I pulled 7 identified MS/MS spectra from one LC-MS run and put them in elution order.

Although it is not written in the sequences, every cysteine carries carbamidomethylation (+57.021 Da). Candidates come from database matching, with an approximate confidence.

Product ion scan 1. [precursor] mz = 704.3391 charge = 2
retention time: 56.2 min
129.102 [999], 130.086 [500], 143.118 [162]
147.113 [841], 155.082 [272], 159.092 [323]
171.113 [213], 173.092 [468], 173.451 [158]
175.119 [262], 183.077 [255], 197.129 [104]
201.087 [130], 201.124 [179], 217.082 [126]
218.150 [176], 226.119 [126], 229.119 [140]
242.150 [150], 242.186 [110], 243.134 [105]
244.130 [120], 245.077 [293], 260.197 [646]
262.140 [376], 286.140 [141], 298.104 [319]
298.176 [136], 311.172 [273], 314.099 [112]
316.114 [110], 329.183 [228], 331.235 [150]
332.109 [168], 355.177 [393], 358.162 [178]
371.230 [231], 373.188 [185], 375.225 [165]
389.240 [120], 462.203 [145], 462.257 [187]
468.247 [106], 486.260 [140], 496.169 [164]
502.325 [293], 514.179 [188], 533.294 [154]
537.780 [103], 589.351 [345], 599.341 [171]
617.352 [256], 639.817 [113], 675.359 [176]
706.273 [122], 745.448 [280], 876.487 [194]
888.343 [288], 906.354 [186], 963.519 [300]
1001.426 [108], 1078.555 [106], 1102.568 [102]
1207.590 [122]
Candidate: EADESMKDIELK 99%
Fragment annotation: 147.113 is y1 | 260.197 is y2 | 389.240 is y3 | 502.325 is y4 | 617.352 is y5 | 745.448 is y6 | 876.487 is y7 | 963.519 is y8 | 1207.590 is y10 | 639.817 is y11(2+) | 201.087 is b2 | 316.114 is b3 | 906.354 is b8 | 129.102 is y1-H2O | 130.086 is y1-NH3 | 242.186 is y2-H2O | 371.230 is y3-H2O | 599.341 is y5-H2O | 537.780 is y9-H2O(2+) | 183.077 is b2-H2O | 298.104 is b3-H2O | 514.179 is b5-H2O | 888.343 is b8-H2O | 1001.426 is b9-H2O | 173.092 is a2 | 201.124 is int(DI-CO) | 217.082 is int(ES) | 229.119 is int(DI) | 243.134 is int(IE) | 244.130 is int(KD) | 245.077 is int(DE) | 314.099 is int(DES-H2O) | 332.109 is int(DES) | 358.162 is int(DIE) | 462.203 is int(SMKD) | 486.260 is int(KDIE)

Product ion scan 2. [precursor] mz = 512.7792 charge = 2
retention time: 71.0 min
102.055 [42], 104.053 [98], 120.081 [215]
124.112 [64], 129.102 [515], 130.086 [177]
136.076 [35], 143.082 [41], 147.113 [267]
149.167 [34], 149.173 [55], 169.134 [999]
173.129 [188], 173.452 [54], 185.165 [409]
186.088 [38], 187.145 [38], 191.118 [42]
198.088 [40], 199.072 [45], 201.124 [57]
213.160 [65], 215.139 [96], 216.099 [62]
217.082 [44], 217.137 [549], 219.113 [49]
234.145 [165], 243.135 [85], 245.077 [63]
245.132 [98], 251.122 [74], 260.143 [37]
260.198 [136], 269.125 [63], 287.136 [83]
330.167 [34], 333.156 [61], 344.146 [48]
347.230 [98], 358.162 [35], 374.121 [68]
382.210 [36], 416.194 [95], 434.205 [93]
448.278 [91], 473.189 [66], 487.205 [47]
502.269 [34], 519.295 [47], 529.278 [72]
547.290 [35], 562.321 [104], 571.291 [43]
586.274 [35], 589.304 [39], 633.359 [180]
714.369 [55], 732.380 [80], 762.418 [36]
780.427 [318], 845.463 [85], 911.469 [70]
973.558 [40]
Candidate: LMFANTLSK 99%
Fragment annotation: 147.113 is y1 | 234.145 is y2 | 347.230 is y3 | 448.278 is y4 | 562.321 is y5 | 633.359 is y6 | 780.427 is y7 | 911.469 is y8 | 245.132 is b2 | 129.102 is y1-H2O | 130.086 is y1-NH3 | 762.418 is y7-H2O | 217.137 is a2 | 269.125 is int(ANT-H2O) | 287.136 is int(ANT) | 333.156 is int(FAN) | 434.205 is int(FANT) | 104.053 is imm(M) | 120.081 is imm(F)

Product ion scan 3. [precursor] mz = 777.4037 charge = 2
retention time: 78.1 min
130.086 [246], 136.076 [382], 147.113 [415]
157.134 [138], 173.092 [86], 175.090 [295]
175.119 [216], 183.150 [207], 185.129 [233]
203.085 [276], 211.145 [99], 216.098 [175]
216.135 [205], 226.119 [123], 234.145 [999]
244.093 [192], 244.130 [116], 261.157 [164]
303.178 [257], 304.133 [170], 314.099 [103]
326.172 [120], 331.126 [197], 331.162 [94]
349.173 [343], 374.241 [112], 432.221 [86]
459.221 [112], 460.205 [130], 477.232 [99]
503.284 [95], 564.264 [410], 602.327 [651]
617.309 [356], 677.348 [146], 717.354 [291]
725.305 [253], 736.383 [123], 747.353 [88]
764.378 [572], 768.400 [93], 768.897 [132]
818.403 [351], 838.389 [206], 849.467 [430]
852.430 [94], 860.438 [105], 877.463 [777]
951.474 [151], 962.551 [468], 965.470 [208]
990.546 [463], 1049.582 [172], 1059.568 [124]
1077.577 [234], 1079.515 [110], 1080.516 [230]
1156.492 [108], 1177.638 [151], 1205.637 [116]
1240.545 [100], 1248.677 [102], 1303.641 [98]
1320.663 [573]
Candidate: RLMSEFLLSQDSK 99%
Fragment annotation: 147.113 is y1 | 234.145 is y2 | 349.173 is y3 | 477.232 is y4 | 564.264 is y5 | 677.348 is y6 | 617.309 is b5 | 764.378 is b6 | 877.463 is b7 | 990.546 is b8 | 1077.577 is b9 | 1205.637 is b10 | 1320.663 is b11 | 130.086 is y1-NH3 | 216.135 is y2-H2O | 331.162 is y3-H2O | 459.221 is y4-H2O | 460.205 is y4-NH3 | 747.353 is b6-NH3 | 860.438 is b7-NH3 | 1059.568 is b9-H2O | 1303.641 is b11-NH3 | 736.383 is a6 | 849.467 is a7 | 962.551 is a8 | 1049.582 is a9 | 1177.638 is a10 | 768.400 is precursor-H2O(2+) | 768.897 is precursor-NH3(2+) | 216.098 is int(SQ) | 244.093 is int(QD) | 331.126 is int(SQD) | 503.284 is int(EFLL)
Likely interfering peptide: MATPIDKNDTYNFTDGLEQR, charge 3, m/z 777.03; its peaks: 175.119 is y1 | 203.085 is b2 | 303.178 is y2 | 304.133 is b3 | 432.221 is y3 | 602.327 is y5 | 717.354 is y6 | 818.403 is y7 | 965.470 is y8 | 1079.515 is y9

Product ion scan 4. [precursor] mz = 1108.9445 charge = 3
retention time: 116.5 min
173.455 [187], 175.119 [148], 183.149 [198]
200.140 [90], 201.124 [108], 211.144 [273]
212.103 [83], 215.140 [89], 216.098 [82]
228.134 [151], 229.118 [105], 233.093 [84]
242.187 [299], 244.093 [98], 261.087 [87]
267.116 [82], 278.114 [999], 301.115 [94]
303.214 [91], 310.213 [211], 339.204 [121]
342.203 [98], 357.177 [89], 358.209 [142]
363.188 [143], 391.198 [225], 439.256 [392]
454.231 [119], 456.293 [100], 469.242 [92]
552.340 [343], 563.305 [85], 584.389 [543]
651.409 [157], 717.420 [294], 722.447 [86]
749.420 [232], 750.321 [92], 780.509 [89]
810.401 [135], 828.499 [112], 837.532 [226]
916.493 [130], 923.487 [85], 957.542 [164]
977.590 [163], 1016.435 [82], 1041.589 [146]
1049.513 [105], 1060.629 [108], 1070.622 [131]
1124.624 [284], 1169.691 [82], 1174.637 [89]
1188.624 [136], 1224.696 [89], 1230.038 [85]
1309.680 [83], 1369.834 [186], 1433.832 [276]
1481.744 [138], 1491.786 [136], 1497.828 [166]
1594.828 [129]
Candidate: YNLKPLVEIVATGTGGVDPLVM(+15.99)GM(+15.99)GPVPAIRK 90%
Fragment annotation: 303.214 is y2 | 584.389 is y5 | 780.509 is y7 | 837.532 is y8 | 1041.589 is y10 | 1188.624 is y11 | 1497.828 is y14 | 749.420 is y14(2+) | 278.114 is b2 | 391.198 is b3 | 828.499 is b7 | 957.542 is b8 | 1070.622 is b9 | 1169.691 is b10 | 200.140 is y3-NH3(2+) | 977.590 is y10-CH4SO | 1124.624 is y11-CH4SO | 1433.832 is y14-CH4SO | 717.420 is y14-CH4SO(2+) | 261.087 is b2-NH3 | 216.098 is int(GTG) | 310.213 is int(PLV) | 342.203 is int(LVE) | 439.256 is int(PLVE) | 552.340 is int(PLVEI) | 651.409 is int(PLVEIV)

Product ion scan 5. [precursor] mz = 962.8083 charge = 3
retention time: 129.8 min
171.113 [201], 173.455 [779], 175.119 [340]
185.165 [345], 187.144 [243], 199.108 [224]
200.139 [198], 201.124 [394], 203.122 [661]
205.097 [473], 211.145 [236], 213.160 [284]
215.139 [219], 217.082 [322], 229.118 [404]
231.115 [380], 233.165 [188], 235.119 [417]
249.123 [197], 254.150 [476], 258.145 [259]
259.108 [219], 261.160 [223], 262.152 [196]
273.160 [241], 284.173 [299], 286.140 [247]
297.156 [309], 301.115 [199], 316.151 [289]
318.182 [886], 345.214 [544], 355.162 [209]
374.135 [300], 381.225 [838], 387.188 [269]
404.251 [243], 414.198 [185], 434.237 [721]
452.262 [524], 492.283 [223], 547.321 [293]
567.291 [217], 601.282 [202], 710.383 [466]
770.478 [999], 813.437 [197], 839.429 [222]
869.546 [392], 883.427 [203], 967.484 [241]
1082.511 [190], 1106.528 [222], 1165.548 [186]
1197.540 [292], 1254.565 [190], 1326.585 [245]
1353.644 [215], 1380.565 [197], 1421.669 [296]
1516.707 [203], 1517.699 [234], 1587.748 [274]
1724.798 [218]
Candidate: FGIVEGLMTTIHAYTNDQNTLDAPHK 90%
Fragment annotation: 284.173 is y2 | 381.225 is y3 | 452.262 is y4 | 567.291 is y5 | 1353.644 is y12 | 1516.707 is y13 | 1587.748 is y14 | 1724.798 is y15 | 205.097 is b2 | 318.182 is b3 | 1517.699 is y13+i

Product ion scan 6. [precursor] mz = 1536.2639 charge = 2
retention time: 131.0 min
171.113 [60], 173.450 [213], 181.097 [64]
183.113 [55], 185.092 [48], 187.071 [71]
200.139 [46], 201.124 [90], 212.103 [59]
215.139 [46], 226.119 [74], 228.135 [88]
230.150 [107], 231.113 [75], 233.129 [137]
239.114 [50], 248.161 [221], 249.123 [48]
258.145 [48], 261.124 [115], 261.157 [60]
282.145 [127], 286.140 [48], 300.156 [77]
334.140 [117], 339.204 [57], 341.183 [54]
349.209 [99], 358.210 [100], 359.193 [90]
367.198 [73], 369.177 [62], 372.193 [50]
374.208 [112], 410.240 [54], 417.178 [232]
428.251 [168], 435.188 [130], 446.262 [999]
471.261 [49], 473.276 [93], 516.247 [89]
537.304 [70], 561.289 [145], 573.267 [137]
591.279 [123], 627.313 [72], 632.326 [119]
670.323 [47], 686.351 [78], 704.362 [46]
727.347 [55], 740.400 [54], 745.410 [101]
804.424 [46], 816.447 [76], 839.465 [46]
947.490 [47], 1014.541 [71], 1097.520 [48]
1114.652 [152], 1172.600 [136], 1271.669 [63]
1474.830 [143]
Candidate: DAFTVGIVDDVTHTSLEVGPAMALADPTTK 99%
Fragment annotation: 248.161 is y2 | 349.209 is y3 | 446.262 is y4 | 561.289 is y5 | 632.326 is y6 | 745.410 is y7 | 816.447 is y8 | 947.490 is y9 | 1172.600 is y12 | 1271.669 is y13 | 187.071 is b2 | 334.140 is b3 | 435.188 is b4 | 591.279 is b6 | 704.362 is b7 | 230.150 is y2-H2O | 428.251 is y4-H2O | 417.178 is b4-H2O | 516.247 is b5-H2O | 573.267 is b6-H2O | 686.351 is b7-H2O | 171.113 is int(GI) | 183.113 is int(TV-H2O) | 201.124 is int(TV) | 226.119 is int(GPA) | 231.113 is int(FT-H2O) | 239.114 is int(TH) | 249.123 is int(FT) | 258.145 is int(TVG) | 286.140 is int(EVG) | 300.156 is int(LAD)

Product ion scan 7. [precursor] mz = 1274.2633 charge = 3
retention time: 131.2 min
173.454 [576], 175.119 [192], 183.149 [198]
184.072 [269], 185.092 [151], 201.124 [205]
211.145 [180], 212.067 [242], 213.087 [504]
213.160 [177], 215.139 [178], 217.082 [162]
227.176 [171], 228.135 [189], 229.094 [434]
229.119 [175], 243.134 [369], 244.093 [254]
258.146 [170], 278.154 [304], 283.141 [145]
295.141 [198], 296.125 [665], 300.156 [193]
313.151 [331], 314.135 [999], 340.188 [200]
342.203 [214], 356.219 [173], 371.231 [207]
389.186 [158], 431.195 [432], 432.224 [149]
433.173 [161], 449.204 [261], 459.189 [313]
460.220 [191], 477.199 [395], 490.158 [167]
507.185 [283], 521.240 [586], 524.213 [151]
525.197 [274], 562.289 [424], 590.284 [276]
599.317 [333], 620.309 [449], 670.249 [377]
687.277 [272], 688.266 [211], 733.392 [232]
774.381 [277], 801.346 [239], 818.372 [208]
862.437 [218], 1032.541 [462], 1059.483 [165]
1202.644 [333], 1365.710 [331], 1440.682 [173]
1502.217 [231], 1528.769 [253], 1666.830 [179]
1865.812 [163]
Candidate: NNPDTYLPSQFSNLYNSEAHYYGIGLEIVNEMK 90%
Fragment annotation: 278.154 is y2 | 521.240 is y4 | 620.309 is y5 | 733.392 is y6 | 862.437 is y7 | 1032.541 is y9 | 1202.644 is y11 | 1365.710 is y12 | 1528.769 is y13 | 1502.217 is y26(2+) | 229.094 is b2 | 818.372 is b7 | 389.186 is y3-H2O | 212.067 is b2-NH3 | 524.213 is b5-H2O | 525.197 is b5-NH3 | 687.277 is b6-H2O | 688.266 is b6-NH3 | 801.346 is b7-NH3 | 228.135 is int(GIG) | 295.141 is int(PSQ-H2O) | 296.125 is int(PDT-H2O) | 300.156 is int(GLE) | 313.151 is int(PSQ) | 314.135 is int(PDT) | 342.203 is int(EIV) | 356.219 is int(LEI) | 460.220 is int(PSQF) | 477.199 is int(PDTY) | 590.284 is int(PDTYL)

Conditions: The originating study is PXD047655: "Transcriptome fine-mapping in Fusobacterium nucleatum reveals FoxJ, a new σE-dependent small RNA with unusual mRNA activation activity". Sample from Fusobacterium nucleatum subsp. nucleatum ATCC 23726. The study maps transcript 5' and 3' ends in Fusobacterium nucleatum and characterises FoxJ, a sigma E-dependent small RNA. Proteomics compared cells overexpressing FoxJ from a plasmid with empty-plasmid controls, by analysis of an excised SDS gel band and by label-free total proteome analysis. Sample details: strain: ATCC 23726; material: cells; genome: NZ_CP028109.1. The proteins were cleaved with trypsin. Instrument: Orbitrap Fusion, HCD.